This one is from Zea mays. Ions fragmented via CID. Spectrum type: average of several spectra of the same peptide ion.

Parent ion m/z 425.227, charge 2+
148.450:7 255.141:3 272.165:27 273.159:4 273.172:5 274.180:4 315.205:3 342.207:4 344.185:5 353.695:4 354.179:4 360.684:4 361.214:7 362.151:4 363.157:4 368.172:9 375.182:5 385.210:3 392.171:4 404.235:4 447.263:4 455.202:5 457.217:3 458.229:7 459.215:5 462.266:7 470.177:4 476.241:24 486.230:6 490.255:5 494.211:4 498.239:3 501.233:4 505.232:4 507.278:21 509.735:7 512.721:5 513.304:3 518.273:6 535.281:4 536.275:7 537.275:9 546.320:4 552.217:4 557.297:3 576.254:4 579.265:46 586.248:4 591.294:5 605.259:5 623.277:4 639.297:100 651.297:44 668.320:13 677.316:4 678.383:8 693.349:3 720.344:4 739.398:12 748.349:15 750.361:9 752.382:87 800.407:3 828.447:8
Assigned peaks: 274.180 -> y2 | 344.185 -> y3-NH3 | 361.214 -> y3 | 392.171 -> int IYD | 458.229 -> y4-H2O | 459.215 -> y4-NH3 | 476.241 -> y4 | 576.254 -> b5 | 639.297 -> y5 | 752.382 -> y6
Candidate: PIYDSVR
P(correct): 99%
Modified residues: none
Molecular formula: C38H60N10O12
Calculated monoisotopic mass: 848.4392 Da
Order taken from the database: V6-R7